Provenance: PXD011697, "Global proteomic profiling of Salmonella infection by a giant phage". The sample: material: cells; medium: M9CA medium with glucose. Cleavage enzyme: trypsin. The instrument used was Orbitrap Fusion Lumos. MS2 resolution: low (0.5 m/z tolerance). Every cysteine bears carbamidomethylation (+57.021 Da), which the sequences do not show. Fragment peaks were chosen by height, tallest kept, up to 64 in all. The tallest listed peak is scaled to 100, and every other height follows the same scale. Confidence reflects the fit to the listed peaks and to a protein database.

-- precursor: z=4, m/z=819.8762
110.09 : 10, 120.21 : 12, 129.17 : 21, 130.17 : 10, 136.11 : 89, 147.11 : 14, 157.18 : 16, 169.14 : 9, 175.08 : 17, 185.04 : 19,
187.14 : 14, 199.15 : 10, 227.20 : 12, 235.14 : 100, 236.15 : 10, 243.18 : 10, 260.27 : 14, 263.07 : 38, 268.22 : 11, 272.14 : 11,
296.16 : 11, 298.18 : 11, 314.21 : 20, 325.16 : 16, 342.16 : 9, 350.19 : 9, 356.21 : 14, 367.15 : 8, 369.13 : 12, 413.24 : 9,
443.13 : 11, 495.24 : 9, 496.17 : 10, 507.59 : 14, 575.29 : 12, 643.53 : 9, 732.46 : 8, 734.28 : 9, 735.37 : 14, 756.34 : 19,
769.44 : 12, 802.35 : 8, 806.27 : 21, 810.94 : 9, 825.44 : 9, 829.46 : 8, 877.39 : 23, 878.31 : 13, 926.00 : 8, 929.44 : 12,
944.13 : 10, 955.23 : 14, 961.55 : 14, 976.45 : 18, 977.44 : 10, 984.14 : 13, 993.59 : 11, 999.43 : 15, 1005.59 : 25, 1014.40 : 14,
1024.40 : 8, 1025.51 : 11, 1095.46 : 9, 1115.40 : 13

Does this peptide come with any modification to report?
Yes, this peptide has oxidation on M17.

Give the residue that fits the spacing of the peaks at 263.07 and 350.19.
Observed difference: 87.12. Matching residue: serine (S). Residue mass: 87.03.

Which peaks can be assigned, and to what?
* 110.09 = immonium H
* 136.11 = immonium Y
* 175.08 = y1
* 235.14 = a2
* 263.07 = b2
* 350.19 = b3
* 575.29 = y5
* 735.37 = y6
* 769.44 = y14++
* 806.27 = y7
* 877.39 = y8
* 878.31 = y8 M+1
* 926.00 = y17++
* 961.55 = y18++
* 1014.40 = y9
* 1025.51 = y19++
* 1115.40 = y10

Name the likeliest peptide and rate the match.
YVSPEEFDEMKAEALAM[Oxidation]GFTHAACGPFVR
Confidence: confident
Alternatives: none close

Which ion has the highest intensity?
The peak at m/z 235.14 is a2: the first 2 residues (YV), charge 1+, minus CO.

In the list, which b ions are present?
b2 and b3.

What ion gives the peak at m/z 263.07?
The signal at m/z 263.07 corresponds to b2, namely the first 2 residues (YV), charge 1+.

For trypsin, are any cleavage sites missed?
After K11; 1 in total.